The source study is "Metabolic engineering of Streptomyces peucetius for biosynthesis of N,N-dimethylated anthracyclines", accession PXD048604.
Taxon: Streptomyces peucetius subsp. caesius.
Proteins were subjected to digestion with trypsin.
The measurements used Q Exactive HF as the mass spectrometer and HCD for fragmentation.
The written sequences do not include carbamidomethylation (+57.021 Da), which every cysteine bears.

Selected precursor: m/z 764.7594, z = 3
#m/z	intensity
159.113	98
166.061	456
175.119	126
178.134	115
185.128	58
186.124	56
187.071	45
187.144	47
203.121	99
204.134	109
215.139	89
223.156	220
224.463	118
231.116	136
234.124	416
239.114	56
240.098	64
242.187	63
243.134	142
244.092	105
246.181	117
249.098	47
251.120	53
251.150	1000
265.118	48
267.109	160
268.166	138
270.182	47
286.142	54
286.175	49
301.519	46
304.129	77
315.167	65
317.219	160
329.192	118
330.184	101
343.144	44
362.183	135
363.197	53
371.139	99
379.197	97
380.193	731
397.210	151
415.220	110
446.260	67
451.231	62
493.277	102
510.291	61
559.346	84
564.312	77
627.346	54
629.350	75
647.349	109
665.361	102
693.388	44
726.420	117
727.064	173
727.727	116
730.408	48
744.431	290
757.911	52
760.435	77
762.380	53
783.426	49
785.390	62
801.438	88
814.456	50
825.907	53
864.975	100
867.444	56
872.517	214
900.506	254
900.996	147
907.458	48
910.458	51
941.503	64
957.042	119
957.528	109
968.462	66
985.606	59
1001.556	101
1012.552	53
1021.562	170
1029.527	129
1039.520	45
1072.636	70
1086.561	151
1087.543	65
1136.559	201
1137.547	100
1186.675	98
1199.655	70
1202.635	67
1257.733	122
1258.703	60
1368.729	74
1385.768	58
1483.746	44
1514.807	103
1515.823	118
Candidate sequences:
- IHEIATIEQANSIKGQLEAVK - 99%
Mods: none | Calculated mass: 2291.2485 Da | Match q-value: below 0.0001 | Species: Streptomyces peucetius | Precursor neutral mass: 2291.256 Da | Residues whose order the peaks leave open: G15-Q16, V20-K21
Matched peaks: b_2 at 251.150; b_3 at 380.193; y_7 at 744.431; y_17^2 at 900.506; a_2 at 223.156; y_8 at 872.517; y_20^3 at 727.064; y_19^2 at 1021.562; y_3 at 317.219; internal HE at 267.109; internal EI at 243.134; internal IAT-H2O at 268.166; b_3-H2O at 362.183; y_12 at 1257.733; y_18^2 at 957.042; y_14 M+1 at 1515.823; y_2 at 246.181; y_7-H2O at 726.420; internal EIAT at 415.220; b_6-H2O at 647.349; y_14 at 1514.807; b_6 at 665.361; b_4 at 493.277; y_16^2 at 864.975; y_3^2 at 159.113; y_11 at 1186.675; internal TI at 215.139; y_5 at 559.346; b_5 at 564.312; b_7-H2O at 760.435; y_13-NH3 at 1368.729; y_10 at 1072.636; y_4 at 446.260; internal NSI at 315.167; internal IK at 242.187; internal HEIA at 451.231; y_9 at 985.606; y_13 at 1385.768; internal IA at 185.128; internal KG at 186.124; internal HE-CO at 239.114; y_19-H2O^2 at 1012.552; y_14^2 at 757.911; y_15^2 at 814.456; internal IAT at 286.175; internal TI-CO at 187.144; internal HE-H2O at 249.098; y_13^2 at 693.388